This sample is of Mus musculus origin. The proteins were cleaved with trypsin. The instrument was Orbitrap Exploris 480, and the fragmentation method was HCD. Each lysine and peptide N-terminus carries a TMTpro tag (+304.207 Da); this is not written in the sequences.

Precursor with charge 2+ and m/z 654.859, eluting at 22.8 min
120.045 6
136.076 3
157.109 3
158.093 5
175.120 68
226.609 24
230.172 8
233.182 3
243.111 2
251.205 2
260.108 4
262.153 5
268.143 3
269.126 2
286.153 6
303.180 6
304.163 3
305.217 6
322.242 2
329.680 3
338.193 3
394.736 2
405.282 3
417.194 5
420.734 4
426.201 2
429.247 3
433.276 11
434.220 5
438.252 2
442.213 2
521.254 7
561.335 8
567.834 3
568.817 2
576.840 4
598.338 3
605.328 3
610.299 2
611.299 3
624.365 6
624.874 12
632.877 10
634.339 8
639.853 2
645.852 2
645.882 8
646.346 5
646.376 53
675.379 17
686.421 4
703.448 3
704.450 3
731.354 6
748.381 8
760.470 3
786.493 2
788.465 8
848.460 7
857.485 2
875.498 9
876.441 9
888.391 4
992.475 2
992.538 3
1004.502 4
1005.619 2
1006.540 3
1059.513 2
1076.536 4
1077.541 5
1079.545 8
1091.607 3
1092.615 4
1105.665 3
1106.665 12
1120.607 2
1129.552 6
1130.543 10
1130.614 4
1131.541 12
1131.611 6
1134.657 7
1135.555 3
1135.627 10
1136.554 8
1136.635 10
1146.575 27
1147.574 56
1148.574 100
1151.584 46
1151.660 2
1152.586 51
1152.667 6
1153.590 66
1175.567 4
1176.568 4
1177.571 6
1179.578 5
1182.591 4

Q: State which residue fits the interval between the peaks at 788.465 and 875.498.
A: The separation is 87.033, consistent with serine (S) at residue mass 87.032.

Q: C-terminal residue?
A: R (arginine).

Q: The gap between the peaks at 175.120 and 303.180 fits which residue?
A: A difference of 128.060 is observed; it matches glutamine (Q), residue mass 128.059.

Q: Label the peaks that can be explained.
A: y1 (175.120) | y2 (303.180) | y3 (434.220) | y4 (521.254) | y5 (634.339) | y6 (748.381) | y7 (876.441) | b1 (433.276) | b2 (561.335) | b3 (675.379) | b4 (788.465) | b5 (875.498) | b6 (1006.540) | y1-H2O (157.109) | y1-NH3 (158.093) | y2-NH3 (286.153) | y3-NH3 (417.194) | y6-NH3 (731.354) | b5-H2O (857.485) | a1 (405.282) | a4 (760.470) | precursor-H2O²⁺ (645.852) | precursor-NH3²⁺ (646.346) | whole tag (305.217)

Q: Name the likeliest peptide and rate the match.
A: QQNISMQR
Estimated probability: 0.99

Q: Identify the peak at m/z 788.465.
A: That's b4 at m/z 788.465, in other words the first 4 residues (QQNI), charge 1+.

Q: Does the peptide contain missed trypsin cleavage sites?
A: There are none.